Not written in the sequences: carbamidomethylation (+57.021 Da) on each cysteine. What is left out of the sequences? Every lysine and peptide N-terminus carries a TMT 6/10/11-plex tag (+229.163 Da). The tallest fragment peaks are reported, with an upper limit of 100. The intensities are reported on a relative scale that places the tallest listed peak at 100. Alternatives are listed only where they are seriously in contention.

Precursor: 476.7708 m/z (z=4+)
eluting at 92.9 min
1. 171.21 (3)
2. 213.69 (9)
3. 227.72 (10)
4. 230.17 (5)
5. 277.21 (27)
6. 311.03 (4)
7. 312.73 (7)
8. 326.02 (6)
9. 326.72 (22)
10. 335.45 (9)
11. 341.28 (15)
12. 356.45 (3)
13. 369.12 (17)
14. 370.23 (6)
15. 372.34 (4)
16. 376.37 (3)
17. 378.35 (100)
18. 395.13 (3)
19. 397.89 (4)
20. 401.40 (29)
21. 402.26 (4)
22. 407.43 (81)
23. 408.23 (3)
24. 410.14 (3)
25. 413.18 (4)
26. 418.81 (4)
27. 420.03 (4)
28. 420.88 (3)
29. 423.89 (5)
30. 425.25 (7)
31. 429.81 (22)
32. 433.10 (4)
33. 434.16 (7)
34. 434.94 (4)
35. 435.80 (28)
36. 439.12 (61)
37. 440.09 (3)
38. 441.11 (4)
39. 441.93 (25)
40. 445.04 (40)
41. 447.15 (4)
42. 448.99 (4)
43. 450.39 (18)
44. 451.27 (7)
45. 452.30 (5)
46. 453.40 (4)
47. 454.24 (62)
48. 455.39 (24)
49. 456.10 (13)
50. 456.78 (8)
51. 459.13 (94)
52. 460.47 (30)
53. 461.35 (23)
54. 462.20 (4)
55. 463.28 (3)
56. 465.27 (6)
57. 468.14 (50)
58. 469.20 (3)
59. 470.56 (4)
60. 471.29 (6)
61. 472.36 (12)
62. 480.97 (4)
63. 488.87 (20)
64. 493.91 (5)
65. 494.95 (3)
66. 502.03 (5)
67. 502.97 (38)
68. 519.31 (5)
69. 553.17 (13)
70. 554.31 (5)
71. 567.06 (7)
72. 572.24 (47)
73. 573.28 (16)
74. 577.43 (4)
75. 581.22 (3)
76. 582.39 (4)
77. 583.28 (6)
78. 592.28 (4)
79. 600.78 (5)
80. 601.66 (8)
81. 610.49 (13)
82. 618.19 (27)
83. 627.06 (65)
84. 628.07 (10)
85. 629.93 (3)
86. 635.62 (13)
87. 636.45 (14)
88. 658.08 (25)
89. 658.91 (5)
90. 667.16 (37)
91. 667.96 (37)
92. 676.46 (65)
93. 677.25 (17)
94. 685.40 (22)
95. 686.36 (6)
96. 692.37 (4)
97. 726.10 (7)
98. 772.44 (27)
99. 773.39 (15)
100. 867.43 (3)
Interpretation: SHVVSQHQSLLGNIR (99%)
Mods: only the fixed ones; Chemical formula: C79[13C]4H139N26[15N]O24; Theoretical neutral mass: 1903.0591 Da; Error: -2.6 ppm; Neutral mass: 1903.054 Da; Order not fixed by the main ion series: S1-H2, G12-R15
Matched peaks: {"459.13": "y4", "572.24": "y5", "685.40": "y6", "772.44": "y7", "519.31": "y9 2+", "583.28": "y10 2+", "627.06": "y11 2+", "676.46": "y12 2+", "454.24": "b2", "227.72": "b2 2+", "553.17": "b3", "277.21": "b3 2+", "326.72": "b4 2+", "867.43": "b6", "502.97": "b7 2+", "610.49": "b9 2+", "407.43": "b9 3+", "667.16": "b10 2+", "445.04": "b10 3+", "472.36": "precursor-H2O 4+", "455.39": "b2 iso1", "573.28": "y5 iso1", "686.36": "y6 iso1", "773.39": "y7 iso1"}

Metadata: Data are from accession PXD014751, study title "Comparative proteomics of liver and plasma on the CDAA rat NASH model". The sample was sourced from Rattus norvegicus. Experimental condition: strain: Han Wistar (RjHan:WI); time: 12 weeks on diet; diet: CDAA and CSAA animals mixed in one TMT plex. The peptides come from proteins digested with trypsin. Acquired on Orbitrap Fusion Lumos with CID. Fragment m/z values are accurate only to about 0.5.